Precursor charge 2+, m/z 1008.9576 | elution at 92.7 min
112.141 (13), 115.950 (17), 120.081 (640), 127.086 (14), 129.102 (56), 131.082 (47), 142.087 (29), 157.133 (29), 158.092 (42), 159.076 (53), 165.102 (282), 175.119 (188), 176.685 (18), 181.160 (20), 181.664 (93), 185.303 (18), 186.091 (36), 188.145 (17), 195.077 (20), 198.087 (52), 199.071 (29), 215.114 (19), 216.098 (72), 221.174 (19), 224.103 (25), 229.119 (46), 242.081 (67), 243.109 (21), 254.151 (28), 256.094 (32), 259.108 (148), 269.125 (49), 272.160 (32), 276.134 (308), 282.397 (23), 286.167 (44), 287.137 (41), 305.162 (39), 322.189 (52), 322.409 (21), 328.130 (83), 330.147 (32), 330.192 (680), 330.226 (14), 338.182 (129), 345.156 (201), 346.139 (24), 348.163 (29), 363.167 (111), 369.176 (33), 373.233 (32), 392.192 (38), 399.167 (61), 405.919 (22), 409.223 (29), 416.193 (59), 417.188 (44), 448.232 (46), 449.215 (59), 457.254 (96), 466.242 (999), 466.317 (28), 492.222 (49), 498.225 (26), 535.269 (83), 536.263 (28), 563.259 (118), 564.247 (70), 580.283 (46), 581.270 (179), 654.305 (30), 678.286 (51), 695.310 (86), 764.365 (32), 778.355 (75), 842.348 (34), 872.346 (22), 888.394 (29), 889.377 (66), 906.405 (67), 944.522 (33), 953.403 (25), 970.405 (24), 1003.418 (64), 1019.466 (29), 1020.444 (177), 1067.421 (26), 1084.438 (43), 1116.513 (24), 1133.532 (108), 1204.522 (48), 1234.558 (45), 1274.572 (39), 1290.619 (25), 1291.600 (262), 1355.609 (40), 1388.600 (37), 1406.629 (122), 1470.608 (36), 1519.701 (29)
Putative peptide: FQSALDGTLNQM(ox)NN(deam)GSFR (high, 95%)
Modified residues: oxidation on M12 and deamidation on N14
Molecular formula: C84H129N25O31S
Mass error: -0.0 ppm
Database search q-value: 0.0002
Marked peaks:
- 175.119: y1
- 322.189: y2
- 409.223: y3
- 466.242: y4
- 581.270: y5
- 695.310: y6
- 842.348: y7
- 970.405: y8
- 1084.438: y9
- 1355.609: y12
- 276.134: b2
- 363.167: b3
- 158.092: y1-NH3
- 305.162: y2-NH3
- 392.192: y3-NH3
- 448.232: y4-H2O
- 449.215: y4-NH3
- 563.259: y5-H2O
- 564.247: y5-NH3
- 678.286: y6-NH3
- 906.405: y8-CH4SO
- 1020.444: y9-CH4SO
- 1067.421: y9-NH3
- 1133.532: y10-CH4SO
- 1291.600: y12-CH4SO
- 1406.629: y13-CH4SO
- 259.108: b2-NH3
- 345.156: b3-H2O
- 346.139: b3-NH3
- 416.193: b4-H2O
- 131.082: SA-CO internal
- 159.076: SA internal
- 198.087: QS-H2O internal
- 215.114: NQ-CO internal
- 216.098: QS internal
- 229.119: LD internal
- 243.109: NQ internal
- 254.151: SAL-H2O internal
- 269.125: QSA-H2O internal
- 272.160: SAL internal
- 287.137: QSA internal
- 120.081: immonium F

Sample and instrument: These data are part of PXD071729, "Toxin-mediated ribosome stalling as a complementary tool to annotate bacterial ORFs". The sample analysed here came from Mycobacterium tuberculosis H37Rv. Protease used: trypsin. Spectra were acquired on Orbitrap Eclipse.